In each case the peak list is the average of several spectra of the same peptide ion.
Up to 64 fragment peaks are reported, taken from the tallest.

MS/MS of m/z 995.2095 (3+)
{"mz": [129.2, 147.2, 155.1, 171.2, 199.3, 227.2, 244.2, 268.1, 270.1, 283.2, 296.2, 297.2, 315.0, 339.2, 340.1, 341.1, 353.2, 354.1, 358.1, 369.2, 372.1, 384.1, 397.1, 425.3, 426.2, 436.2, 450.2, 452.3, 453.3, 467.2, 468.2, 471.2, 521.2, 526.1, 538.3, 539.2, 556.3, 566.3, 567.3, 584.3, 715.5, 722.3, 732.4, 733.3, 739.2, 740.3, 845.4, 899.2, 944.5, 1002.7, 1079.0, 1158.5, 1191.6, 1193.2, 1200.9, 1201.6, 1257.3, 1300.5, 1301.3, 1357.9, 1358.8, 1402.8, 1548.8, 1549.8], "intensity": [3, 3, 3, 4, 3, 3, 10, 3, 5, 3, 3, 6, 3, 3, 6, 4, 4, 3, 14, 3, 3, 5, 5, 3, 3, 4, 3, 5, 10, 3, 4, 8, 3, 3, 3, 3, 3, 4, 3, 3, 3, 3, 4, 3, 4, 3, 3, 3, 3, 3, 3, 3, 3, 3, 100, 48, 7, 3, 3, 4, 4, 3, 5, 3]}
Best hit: IGVNSIPGIEEVNIFKDDVVIQFVNPK (99%)
Molecular formula: C137H219N33O41
Theoretical neutral mass: 2982.6066 Da
Share of listed intensity explained: 54%
Backbone bonds with an ion: 14 of 26
What each peak is: 1200.9 is y21++; 358.1 is y3; 244.2 is y2; 453.3 is b5-H2O; 471.2 is b5; 1257.3 is y22++; 340.1 is y3-H2O; 384.1 is b4; 1548.8 is y13; 270.1 is b3; 1357.9 is y24++; 732.4 is y6; 566.3 is b6-H2O; 171.2 is b2; 1002.7 is y17++; 944.5 is y8; 845.4 is y7; 1549.8 is y13 isotope; 1158.5 is y10; 584.3 is b6; 733.3 is y6 isotope; 147.2 is y1

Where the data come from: The analysed material came from Zea mays. These are HCD spectra. Fragment tolerance: 0.5 m/z.